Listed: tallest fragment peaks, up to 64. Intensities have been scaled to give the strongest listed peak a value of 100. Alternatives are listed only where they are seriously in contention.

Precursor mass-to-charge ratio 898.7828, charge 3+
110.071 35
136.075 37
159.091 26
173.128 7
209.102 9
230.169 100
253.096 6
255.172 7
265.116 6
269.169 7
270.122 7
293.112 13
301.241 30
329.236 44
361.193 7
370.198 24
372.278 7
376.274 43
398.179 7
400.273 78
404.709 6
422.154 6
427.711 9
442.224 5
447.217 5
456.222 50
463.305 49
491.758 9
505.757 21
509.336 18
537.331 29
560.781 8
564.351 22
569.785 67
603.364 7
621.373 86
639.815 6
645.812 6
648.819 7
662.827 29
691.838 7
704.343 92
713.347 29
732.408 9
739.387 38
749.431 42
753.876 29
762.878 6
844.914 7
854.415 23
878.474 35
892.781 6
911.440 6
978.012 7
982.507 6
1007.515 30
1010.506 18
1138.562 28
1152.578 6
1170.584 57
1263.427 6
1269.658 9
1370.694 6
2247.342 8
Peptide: [+229.1629]-VAHSDDGVQWTVYEEQGTSK[+229.1629], 0.99
Error: -2.7 ppm | Matched intensity: 92% | Bond coverage: 18 of 19 | Species: Rattus norvegicus
Peak labels: imm. H 110.071, imm. Y 136.075, imm. W 159.091, int(AH) 209.102, intact tag 230.169, int(YE-CO) 265.116, b3++ 269.169, int(YE) 293.112, a1+ 301.241, b1+ 329.236, b5-H2O++ 361.193, b5++ 370.198, a2+ 372.278, y1+ 376.274, b2+ 400.273, int(YEE) 422.154, b6++ 427.711, b7-H2O++ 447.217, b7++ 456.222, y2+ 463.305, b8++ 505.757, a3+ 509.336, b3+ 537.331, b9-H2O++ 560.781, y3+ 564.351, b9++ 569.785, y4-H2O+ 603.364, y4+ 621.373, b10++ 662.827, b11-H2O++ 704.343, b11++ 713.347, y5-NH3+ 732.408, b5+ 739.387, y5+ 749.431, b12-H2O++ 753.876, b12++ 762.878, b6+ 854.415, y6+ 878.474, precursor-H2O+++ 892.781, b7+ 911.440, a8+ 982.507, y7+ 1007.515, b8+ 1010.506, b9+ 1138.562, y8+ 1170.584, y10+ 1370.694

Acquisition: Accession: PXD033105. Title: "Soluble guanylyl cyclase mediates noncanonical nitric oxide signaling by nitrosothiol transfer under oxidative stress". Organisms in this study: Mus musculus and Rattus norvegicus. The study asks how soluble guanylyl cyclase (GC1) alpha subunit transfers nitrosothiols to other proteins (transnitrosation) under oxidative stress, including to oxidized thioredoxin 1 and RhoA. Cysteine S-nitrosation targets were identified by TMT-labelled quantitative proteomics with biotin-switch enrichment of modified peptides. Proteolysis: trypsin. Note that the instrument was Q Exactive HF.